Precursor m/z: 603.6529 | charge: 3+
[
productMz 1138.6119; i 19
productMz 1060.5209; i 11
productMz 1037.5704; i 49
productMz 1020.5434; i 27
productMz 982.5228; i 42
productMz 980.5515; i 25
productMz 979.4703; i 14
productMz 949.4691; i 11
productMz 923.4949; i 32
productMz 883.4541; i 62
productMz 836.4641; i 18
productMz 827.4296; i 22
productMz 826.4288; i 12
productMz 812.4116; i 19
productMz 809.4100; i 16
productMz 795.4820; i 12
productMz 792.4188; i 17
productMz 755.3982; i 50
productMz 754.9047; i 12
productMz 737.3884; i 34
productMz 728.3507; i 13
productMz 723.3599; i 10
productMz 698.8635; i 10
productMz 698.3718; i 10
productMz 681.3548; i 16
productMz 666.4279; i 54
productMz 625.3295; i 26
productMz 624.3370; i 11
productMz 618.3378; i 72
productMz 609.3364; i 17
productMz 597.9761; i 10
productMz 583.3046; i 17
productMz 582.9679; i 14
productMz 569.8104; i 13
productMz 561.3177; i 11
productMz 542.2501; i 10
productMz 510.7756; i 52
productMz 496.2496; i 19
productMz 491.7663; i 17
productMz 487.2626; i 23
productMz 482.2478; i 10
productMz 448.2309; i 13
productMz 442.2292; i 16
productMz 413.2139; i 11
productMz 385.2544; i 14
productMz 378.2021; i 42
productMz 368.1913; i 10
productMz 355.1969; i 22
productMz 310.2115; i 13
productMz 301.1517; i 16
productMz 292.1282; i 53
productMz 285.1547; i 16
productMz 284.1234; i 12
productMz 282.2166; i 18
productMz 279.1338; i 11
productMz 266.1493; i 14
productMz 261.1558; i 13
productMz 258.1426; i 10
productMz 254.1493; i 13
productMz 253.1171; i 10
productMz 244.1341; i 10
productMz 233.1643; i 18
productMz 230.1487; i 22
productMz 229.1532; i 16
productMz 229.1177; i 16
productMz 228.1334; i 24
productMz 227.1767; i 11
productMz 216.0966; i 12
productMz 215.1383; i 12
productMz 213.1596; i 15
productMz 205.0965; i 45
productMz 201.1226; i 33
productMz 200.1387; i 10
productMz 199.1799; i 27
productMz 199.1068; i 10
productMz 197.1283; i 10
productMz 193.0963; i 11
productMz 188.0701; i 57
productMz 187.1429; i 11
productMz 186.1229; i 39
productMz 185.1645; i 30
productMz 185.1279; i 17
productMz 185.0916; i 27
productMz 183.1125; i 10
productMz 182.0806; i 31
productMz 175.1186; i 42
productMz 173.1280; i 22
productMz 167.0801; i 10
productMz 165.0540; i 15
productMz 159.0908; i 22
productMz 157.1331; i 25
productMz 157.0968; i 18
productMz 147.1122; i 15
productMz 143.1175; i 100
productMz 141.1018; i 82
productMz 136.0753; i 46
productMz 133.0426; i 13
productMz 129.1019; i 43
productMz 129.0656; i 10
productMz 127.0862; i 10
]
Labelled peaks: y5 (618.3378), y8 (883.4541), y6 (755.3982), y6(2+) (378.2021), y9 (982.5228), y1 (175.1186), b1 (186.1229), y12-NH3(2+) (625.3295), internal-VGA (228.1334), b7 (827.4296), y15(2+) (812.4116), y11 (1138.6119), y9(2+) (491.7663), y8(2+) (442.2292), b13(2+) (681.3548), b2 (301.1517), b7-H2O (809.4100), internal-QGV (285.1547), b6 (728.3507), C(cam) immonium (133.0426), y3 (448.2309), y11(2+) (569.8104), y14(2+) (754.9047), y7 (826.4288), b2-NH3 (284.1234), y4 (561.3177), p-NH3(3+) (597.9761), y13(2+) (698.3718), b3-NH3(2+) (199.1068)
Candidate peptides: {"[+57.0215]-KDLEQGVVGAHGLLC[+57.0215]R": "80%", "K[+57.0215]DLEQGVVGAHGLLC[+57.0215]R": "5%", "anything else": "15%"}
Positional isomers that this scan does not fully resolve.
Observed mass: 1807.937 Da

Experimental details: Conditions of this sample: genotype: wild type; material: liver. Protease: trypsin. The fragments were produced by HCD.